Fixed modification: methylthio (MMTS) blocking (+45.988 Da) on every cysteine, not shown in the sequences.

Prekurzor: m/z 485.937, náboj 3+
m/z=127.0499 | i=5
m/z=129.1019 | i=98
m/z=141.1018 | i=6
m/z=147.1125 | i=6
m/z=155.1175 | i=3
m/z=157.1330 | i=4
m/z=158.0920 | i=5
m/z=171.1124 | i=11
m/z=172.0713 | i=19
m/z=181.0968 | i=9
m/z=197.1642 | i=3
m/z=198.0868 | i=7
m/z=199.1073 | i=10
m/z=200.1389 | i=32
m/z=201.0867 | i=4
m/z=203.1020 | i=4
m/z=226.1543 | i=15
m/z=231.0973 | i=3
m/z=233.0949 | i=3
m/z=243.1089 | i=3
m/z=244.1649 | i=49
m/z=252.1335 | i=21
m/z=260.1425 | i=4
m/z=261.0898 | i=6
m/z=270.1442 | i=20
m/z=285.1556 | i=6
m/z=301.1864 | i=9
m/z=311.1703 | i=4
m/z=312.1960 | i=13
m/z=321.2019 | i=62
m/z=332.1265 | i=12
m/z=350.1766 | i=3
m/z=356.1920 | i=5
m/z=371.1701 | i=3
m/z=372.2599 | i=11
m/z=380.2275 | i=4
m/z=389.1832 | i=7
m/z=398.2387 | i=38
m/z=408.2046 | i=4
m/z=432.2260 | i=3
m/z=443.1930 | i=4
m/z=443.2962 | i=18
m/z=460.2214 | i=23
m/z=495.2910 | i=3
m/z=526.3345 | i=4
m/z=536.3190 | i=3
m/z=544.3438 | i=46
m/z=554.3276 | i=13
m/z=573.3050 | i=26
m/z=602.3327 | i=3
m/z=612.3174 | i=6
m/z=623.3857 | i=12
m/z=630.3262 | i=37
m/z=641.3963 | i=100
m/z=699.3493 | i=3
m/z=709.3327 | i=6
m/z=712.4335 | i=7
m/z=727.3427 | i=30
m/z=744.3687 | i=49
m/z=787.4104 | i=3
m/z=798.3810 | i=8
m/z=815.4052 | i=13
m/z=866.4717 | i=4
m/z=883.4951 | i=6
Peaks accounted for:
147.11,y1+
244.16,y2+
372.26,y3+
443.30,y4+
544.34,y5+
641.40,y6+
321.20,y6++
712.43,y7+
883.50,y9+
260.14,b2+
389.18,b3+
460.22,b4+
573.31,b5+
630.33,b6+
744.37,b7+
815.41,b8+
408.20,b8++
129.10,y1-H2O+
226.15,y2-H2O+
526.33,y5-H2O+
623.39,y6-H2O+
312.20,y6-H2O++
866.47,y9-NH3+
371.17,b3-H2O+
443.19,b4-NH3+
612.32,b6-H2O+
727.34,b7-NH3+
798.38,b8-NH3+
432.23,a4+
602.33,a6+
787.41,a8+
171.11,internal LG
172.07,internal GN
181.10,internal PT-H2O
199.11,internal PT
200.14,internal AK
201.09,internal EA
233.09,internal ME-CO
243.11,internal GNA
252.13,internal APT-H2O
261.09,internal ME
270.14,internal APT
285.16,internal LGN
301.19,internal TAK
332.13,internal MEA
356.19,internal ALGN
398.24,internal PTAK
495.29,internal PTAKP
Candidate peptides: {"KMEALGNAPTAKPK": 0.99}
Mods: none
Molecular formula: C63H110N18O19S
Calculated monoisotopic mass: 1454.7915 Da
Intensity explained: 92%
Cleavages seen: 12 of 13
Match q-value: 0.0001
Observed mass: 1454.789 Da
Order not fixed by the main ion series: K1-M2

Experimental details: Sample from Marchantia polymorpha. The enzyme used for digestion was trypsin. The peptide ions were fragmented by HCD; the mass spectrometer was Orbitrap Exploris 480.